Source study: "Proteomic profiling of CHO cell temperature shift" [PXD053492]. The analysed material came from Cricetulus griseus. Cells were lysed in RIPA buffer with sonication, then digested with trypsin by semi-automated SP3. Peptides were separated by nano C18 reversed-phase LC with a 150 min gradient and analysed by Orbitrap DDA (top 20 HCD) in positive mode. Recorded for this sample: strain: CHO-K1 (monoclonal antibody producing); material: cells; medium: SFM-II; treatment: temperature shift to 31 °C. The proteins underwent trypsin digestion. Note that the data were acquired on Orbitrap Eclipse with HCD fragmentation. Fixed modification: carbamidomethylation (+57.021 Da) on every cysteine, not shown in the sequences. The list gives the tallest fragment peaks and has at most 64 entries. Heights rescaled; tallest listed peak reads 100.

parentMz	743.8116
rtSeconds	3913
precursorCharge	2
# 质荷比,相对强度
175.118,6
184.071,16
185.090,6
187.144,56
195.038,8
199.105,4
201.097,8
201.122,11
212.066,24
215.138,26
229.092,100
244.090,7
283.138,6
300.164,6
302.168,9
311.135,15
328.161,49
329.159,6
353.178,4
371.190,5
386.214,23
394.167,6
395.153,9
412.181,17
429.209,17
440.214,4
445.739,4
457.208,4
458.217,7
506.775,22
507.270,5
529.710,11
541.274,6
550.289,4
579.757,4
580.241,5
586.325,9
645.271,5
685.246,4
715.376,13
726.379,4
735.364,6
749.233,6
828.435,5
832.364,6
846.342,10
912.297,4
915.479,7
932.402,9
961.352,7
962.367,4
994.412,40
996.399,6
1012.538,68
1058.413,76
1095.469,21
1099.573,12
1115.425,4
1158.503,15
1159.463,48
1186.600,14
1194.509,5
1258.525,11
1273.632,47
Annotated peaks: 457.21 y3 +M(+15.99)YK; 846.34 y6 +MEE; 961.35 y7 +D; 1058.41 y8 +P; 529.71 y8^2+; 1159.46 y9 +T; 580.24 y9^2+; 1258.53 y10 +V; 229.09 b2 +NN; 328.16 b3 +V; 429.21 b4 +T; 994.41 y8-CH4SO; 1095.47 y9-CH4SO; 212.07 b2-NH3; 311.14 b3-NH3; 412.18 b4-NH3; 201.10 a2; 300.16 a3; 201.12 int(VT)
Suggested sequence: NNVTPDMEEM(+15.99)YK
Certainty: 95%
Chemical formula: C61H95N15O24S2 | Precursor error: -2.0 ppm | Share of listed intensity explained: 49% | Cleavages seen: 6 of 11 | Precursor neutral mass: 1485.609 Da
Probably co-isolated: TISSSPSIESLPGGR [z=2] - 175.12 y1; 215.14 b2; 302.17 b3; 386.21 y4; 586.33 y6; 715.38 y7; 1012.54 y10; 1099.57 y11; 1186.60 y12; 1273.63 y13